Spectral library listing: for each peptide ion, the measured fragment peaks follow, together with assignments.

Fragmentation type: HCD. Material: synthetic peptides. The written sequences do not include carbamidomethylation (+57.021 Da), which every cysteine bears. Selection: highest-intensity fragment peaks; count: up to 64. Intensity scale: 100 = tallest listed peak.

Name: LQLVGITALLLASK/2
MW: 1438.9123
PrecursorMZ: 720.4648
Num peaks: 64
110.071 9
120.081 40
129.102 25 y1-H2O
130.086 8 y1-NH3
131.118 18
136.075 14
147.113 12 y1
159.091 6
173.092 7 internal-TA
173.128 8
175.119 16
183.149 12
185.128 6 internal-AL
185.165 10 internal-LV-CO
187.107 8
199.107 6
199.180 8 internal-LL-CO
201.087 11
201.123 11
211.143 9
213.160 6 internal-LV
215.138 13 internal-IT
217.133 7
225.123 17 b2-NH3
227.174 8 internal-LL
229.081 7
233.164 9
234.146 8 y2
242.150 100 b2
243.114 41
244.120 11
261.160 8
263.139 6
268.166 7
288.202 7
294.181 6
305.182 11 y3
341.220 6 internal-QLV
355.234 38 b3
376.152 10
399.255 7
418.264 12 y4
489.237 7
511.322 6 b5
531.351 12 y5
563.314 8
563.811 9
569.363 7
633.363 7
682.441 8
753.492 9
816.525 24 y8
843.491 9
851.434 12
929.612 9 y9
949.491 8
950.507 12
986.625 50 y10
1028.578 6
1067.587 6
1085.690 28 y11
1125.621 9
1198.788 28 y12
1199.773 16
Match confidence: 99%

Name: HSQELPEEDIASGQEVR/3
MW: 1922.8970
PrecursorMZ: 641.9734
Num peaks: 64
102.054 5 imm. E
110.071 21 imm. H
120.080 5
129.102 27
133.043 6
136.076 29
147.113 7
158.091 5 y1-NH3
169.097 6
175.119 26 y1
183.149 8 internal-LP-CO
186.087 6 internal-GQ
199.108 12 internal-PE-CO
201.087 7
201.123 15 internal-DI-CO
211.144 5 internal-LP
216.098 6 internal-SQ
225.099 12 b2
226.120 5
227.066 5
227.102 24 internal-PE
229.119 5 internal-DI
244.128 5
245.074 6
246.126 10
249.160 6
258.107 5 internal-QE
261.156 13
274.122 10
274.187 23 y2
305.133 6
315.129 5 internal-GQE
345.141 6 internal-SQE
353.153 7 b3
356.146 11 internal-PEE
371.192 5 internal-QEL
372.188 6
390.198 5
403.229 6 y3
453.160 7
461.234 15
464.190 7 b4-H2O
471.171 48 internal-PEED
482.199 47 b4
531.287 6 y4
567.289 23 a5
571.281 6 y5-NH3
574.321 5
577.274 14 b5-H2O
578.270 8
588.311 38 y5
595.283 96 b5
657.332 5 y6-H2O
675.342 78 y6
728.366 10 y7-H2O
734.349 16
746.379 100 y7
821.381 15 b7
847.434 7
859.463 14 y8
914.454 9
974.484 11 y9
1047.449 5
1065.449 41 b9
Match confidence: 99%

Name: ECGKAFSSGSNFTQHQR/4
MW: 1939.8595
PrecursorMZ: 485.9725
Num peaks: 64
110.071 12 imm. H
120.081 100 imm. F
129.066 29
129.102 33
141.102 7
145.061 7 internal-SG
147.077 9
159.113 15
169.097 9
175.119 19 y1
181.061 7
186.124 21 internal-GK
187.108 19
191.118 7
201.123 12
244.074 15
272.070 17 b2-H2O
303.178 29 y2
335.175 8 y5++
357.197 9
376.234 7
401.719 12
405.196 7
408.709 14 y6++
440.237 41 y3
454.236 12
457.193 10
465.731 18 y7++
477.233 7
500.231 8
509.249 19 y8++
510.209 21
528.224 55 b5-H2O
528.749 7 y9-H2O++
537.758 45 y9++
551.270 11 y15+++
568.295 34 y4
572.270 9 y10-H2O++
572.764 17 y10-NH3++
578.317 9
581.274 36 y10++
597.246 8
598.262 7
600.316 7
606.779 11
607.276 14
613.834 33
614.336 35
616.286 10
624.790 26 y11++
647.298 9
652.320 8 y5-NH3
669.344 53 y5
675.292 22 b6-H2O
678.357 13
679.351 7
713.382 18
733.847 7 y13++
734.339 7
744.309 7
784.420 12
802.427 8
816.412 20 y6
930.456 8 y7
Match confidence: 99%

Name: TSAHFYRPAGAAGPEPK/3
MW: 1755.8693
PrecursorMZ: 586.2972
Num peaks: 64
110.072 7 imm. H
129.102 8 y1-H2O
147.113 5 y1
161.092 5 a2
171.077 6 b2-H2O
189.087 7 b2
209.104 4 internal-AH
226.155 13 y2-H2O
227.103 3 internal-PE
242.113 7 b3-H2O
244.166 92 y2
284.122 3 internal-GPE
369.187 11 a4
375.201 2
397.183 17 b4
424.218 2
432.211 10 b7++
447.735 3 y10++
494.763 9
499.925 51 y14+++
511.927 2
516.257 7 b9++
523.604 42 y15+++
525.791 6 y11++
526.935 2
527.282 3 y5
544.252 10 b5
546.608 3
550.278 2
552.615 25 y16+++
559.949 2
565.619 8
571.622 11
574.290 7
576.296 2
579.958 2
580.294 52
580.779 2
598.319 5 y6
607.320 34 y12++
615.804 9 b12++
627.804 12
644.316 22 b13++
651.316 3
663.325 6
680.854 74 y13++
692.840 3 b14++
706.838 3
707.327 4
726.366 4
743.367 16
748.360 6 b15-H2O++
749.385 36 y14++
757.363 100 b15++
784.903 22 y15++
807.412 2
814.890 3
828.417 4 y16++
863.418 4 b7
894.469 6 y10
970.475 5
1117.545 6
1230.605 2 b12
1287.632 3 b13
Match confidence: 99%

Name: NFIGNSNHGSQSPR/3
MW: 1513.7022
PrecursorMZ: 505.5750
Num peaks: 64
110.072 9 imm. H
120.081 25 imm. F
129.102 29
136.076 14
147.113 11
175.086 7
175.120 9 y1
183.077 5
200.104 13
217.099 12
233.165 5
234.124 72 a2
262.118 18 b2
272.172 6 y2
275.082 6
313.154 6
359.202 5 y3
375.202 9 b3
384.690 13 y7++
405.197 5
441.714 5 y8++
448.733 6
449.234 7
484.266 6
485.225 11 y9++
494.562 5
496.750 5
497.240 5
499.578 6 precursor-H2O+++
499.930 9
510.206 6
533.740 6 y10-NH3++
542.253 14 y10++
553.245 7
553.737 6
561.753 9 y11-H2O++
562.248 27 y11-NH3++
570.761 100 y11++
574.294 7 y5
590.291 5
592.319 5
605.810 9
612.298 11
618.287 8
618.790 23 y12-NH3++
627.303 71 y12++
631.317 32 y6
632.312 13
632.797 6
636.321 31
636.833 10
637.806 12
693.848 24
701.322 6
705.827 8
711.370 12
735.379 10
768.376 17 y7
774.371 6
799.409 6
810.436 14
840.424 7
871.427 6
882.419 7 y8
Match confidence: 99%